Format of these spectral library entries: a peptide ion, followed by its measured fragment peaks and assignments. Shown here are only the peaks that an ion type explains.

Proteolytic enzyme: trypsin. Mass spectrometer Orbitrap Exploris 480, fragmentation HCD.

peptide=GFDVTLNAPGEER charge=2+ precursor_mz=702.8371
    120.081(100) [immonium F]
    320.124(90) [b3]
    986.489(84) [y9]
    772.358(73) [y7]
    587.277(66) [y5]
    177.102(53) [a2]
    885.442(47) [y8]
    658.315(34) [y6]
    205.097(32) [b2]
    175.119(16) [y1]
Confidence: probable